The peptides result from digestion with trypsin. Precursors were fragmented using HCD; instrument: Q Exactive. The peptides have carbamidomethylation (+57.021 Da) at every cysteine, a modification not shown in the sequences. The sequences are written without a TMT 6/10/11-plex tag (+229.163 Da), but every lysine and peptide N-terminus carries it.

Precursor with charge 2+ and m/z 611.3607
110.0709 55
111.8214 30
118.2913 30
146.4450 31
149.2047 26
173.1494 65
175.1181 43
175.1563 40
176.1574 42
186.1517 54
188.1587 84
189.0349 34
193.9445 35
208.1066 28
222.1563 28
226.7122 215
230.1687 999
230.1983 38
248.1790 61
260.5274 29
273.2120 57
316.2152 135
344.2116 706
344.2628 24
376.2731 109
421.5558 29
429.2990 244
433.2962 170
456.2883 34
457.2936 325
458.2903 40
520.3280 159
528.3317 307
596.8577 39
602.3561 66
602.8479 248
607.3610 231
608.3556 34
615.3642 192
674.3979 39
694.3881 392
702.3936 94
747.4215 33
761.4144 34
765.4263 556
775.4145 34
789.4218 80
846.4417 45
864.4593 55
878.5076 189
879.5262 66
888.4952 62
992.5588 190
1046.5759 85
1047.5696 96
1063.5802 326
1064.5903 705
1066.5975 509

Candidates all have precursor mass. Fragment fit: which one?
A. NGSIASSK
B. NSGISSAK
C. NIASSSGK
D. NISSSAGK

C, NIASSSGK.

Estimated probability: 0.99
Peak assignments: tag ion (230.1687), a1 (316.2152), b1 (344.2116), y1 (376.2731), a2 (429.2990), y2 (433.2962), b2 (457.2936), b2+i (458.2903), y3 (520.3280), b3 (528.3317), prec-H2O²⁺ (602.3561), prec-NH3²⁺ (602.8479), y4 (607.3610), y4+i (608.3556), b4 (615.3642), a5 (674.3979), y5 (694.3881), b5 (702.3936), y6-H2O (747.4215), y6 (765.4263), b6 (789.4218), b7 (846.4417), y7 (878.5076)